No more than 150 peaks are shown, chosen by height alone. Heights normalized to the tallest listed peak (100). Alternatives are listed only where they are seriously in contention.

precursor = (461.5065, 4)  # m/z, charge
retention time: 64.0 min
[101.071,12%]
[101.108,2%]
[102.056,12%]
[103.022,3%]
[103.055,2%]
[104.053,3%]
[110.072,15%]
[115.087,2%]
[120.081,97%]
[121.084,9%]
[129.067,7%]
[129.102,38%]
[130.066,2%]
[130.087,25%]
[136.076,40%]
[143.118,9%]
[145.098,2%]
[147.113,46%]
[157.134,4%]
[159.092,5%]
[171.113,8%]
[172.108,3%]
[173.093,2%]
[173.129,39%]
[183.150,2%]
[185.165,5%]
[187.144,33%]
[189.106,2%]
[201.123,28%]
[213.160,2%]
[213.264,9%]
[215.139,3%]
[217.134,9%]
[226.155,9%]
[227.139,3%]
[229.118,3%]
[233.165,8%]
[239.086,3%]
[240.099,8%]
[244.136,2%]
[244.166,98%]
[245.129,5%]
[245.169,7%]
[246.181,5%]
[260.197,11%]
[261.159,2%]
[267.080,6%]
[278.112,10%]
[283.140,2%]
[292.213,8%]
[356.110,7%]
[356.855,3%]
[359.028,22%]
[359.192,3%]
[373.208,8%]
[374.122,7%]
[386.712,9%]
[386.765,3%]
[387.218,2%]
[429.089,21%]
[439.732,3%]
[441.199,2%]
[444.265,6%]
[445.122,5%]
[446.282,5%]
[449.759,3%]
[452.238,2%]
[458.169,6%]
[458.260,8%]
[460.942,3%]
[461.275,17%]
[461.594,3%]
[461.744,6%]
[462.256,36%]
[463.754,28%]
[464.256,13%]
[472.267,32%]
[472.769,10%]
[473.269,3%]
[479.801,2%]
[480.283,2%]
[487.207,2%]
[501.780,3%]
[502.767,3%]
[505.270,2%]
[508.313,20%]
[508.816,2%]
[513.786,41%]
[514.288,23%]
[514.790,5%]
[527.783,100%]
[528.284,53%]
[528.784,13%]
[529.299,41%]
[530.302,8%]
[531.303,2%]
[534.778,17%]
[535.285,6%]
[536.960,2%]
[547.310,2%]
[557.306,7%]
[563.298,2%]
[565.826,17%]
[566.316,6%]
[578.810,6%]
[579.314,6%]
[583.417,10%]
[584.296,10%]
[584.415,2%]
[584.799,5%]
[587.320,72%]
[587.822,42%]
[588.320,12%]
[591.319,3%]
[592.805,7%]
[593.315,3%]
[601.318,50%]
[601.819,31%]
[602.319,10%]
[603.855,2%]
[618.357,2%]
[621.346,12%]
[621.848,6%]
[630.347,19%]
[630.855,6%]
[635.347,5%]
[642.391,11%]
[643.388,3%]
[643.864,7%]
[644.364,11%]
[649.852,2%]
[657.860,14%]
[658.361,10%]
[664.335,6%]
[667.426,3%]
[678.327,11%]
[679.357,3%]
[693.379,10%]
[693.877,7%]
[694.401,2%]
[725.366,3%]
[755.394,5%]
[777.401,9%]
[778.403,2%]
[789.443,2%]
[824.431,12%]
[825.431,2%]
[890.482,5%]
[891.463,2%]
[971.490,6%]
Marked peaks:
101.071 → immonium Q
101.108 → immonium K
120.081 → immonium F
121.084 → immonium F isotope
129.102 → y1-H2O
130.087 → y1-NH3
147.113 → y1
226.155 → y2-H2O
227.139 → y2-NH3
244.166 → y2
245.169 → y2 isotope
283.140 → internal PGQ
359.192 → y3
386.712 → b7^2
458.260 → y4
463.754 → b9^2
464.256 → b9^2 isotope
527.783 → b10^2
528.284 → b10^2 isotope
528.784 → b10^2 2nd isotope
529.299 → y5
530.302 → y5 isotope
531.303 → y5 2nd isotope
592.805 → b11-NH3^2
601.318 → b11^2
601.819 → b11^2 isotope
602.319 → b11^2 2nd isotope
657.860 → b12^2
658.361 → b12^2 isotope
693.379 → b13^2
693.877 → b13^2 isotope
755.394 → b7-NH3
789.443 → y7
Shortlist: {"SGCRRIVPGQFLAVDPK": "99%"}
Calculated monoisotopic mass: 1841.9934 Da; Intensity explained: 43%; Bond coverage: 9 of 16; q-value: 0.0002; Precursor neutral mass: 1841.997 Da; Residues the ladder does not order: S1-V7, P8-G9

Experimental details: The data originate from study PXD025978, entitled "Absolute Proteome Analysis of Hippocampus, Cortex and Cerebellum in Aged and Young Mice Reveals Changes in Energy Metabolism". Material from Mus musculus was analysed. Enzyme: trypsin. Measured on Q Exactive HF (HCD).